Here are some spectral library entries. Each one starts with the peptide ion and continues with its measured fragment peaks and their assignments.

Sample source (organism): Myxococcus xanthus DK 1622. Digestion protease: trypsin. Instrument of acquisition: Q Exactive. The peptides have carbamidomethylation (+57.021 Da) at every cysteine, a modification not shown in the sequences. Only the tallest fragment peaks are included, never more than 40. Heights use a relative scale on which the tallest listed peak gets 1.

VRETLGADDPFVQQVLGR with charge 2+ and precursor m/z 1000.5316
(147.113 0.02)
(157.108 0.02) = y1-H2O
(175.119 0.11) = y1
(215.140 0.02) = TL internal
(228.134 0.02) = VQ internal
(232.141 0.02) = y2
(239.151 0.07) = b2-NH3
(256.178 0.02) = b2
(262.120 0.01)
(343.163 0.01)
(345.224 0.02) = y3
(379.208 0.02)
(381.193 0.01)
(385.219 0.02) = b3
(445.212 0.01)
(451.229 0.01)
(599.356 0.02) = b5
(621.326 0.01)
(700.412 0.02) = y6
(778.889 0.02) = b14++
(842.437 0.31) = b8
(885.476 0.02)
(957.464 0.96) = b9
(971.519 0.04)
(978.523 0.04)
(979.003 0.04)
(983.519 0.01)
(991.516 0.07) = p-H2O++
(993.013 0.01)
(1026.570 0.02) = y9-NH3
(1043.600 1.00) = y9
(1044.814 0.02)
(1158.632 0.21) = y10
(1201.595 0.02) = b11
(1278.669 0.03)
(1300.652 0.02) = b12
(1309.607 0.05)
(1401.718 0.06) = y13
(1514.797 0.04) = y14
(1744.880 0.02) = y16
Conf.: 0.99

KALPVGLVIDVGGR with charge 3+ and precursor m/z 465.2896
(97.225 0.04)
(101.071 0.15)
(110.072 0.18)
(120.081 0.34)
(129.102 0.73)
(129.112 0.04) = imm. R
(133.043 0.04)
(136.076 0.17)
(143.118 0.08)
(147.113 0.08)
(158.092 0.11) = y1-NH3
(159.091 0.15)
(169.133 0.10)
(175.119 0.33) = y1
(185.165 0.23) = LV-CO internal
(186.123 0.13)
(187.108 0.10)
(187.144 0.04)
(197.129 0.09) = b4-NH3++
(197.165 0.04)
(199.180 0.10)
(200.140 0.04) = b2
(201.123 0.10) = ID-CO internal
(213.159 0.08) = LV internal
(229.118 0.09) = ID internal
(254.150 0.11) = PVG internal
(272.136 0.16) = y3-NH3
(289.162 0.34) = y3
(313.222 0.13) = b3
(339.239 0.09)
(367.233 0.17) = LPVG internal
(388.230 0.91) = y4
(410.276 0.04) = b4
(503.257 1.00) = y5
(566.365 0.55) = b6
(616.341 0.73) = y6
(651.454 0.04) = a7
(679.450 0.62) = b7
(715.405 0.20) = y7
(778.520 0.33) = b8
Conf.: 0.99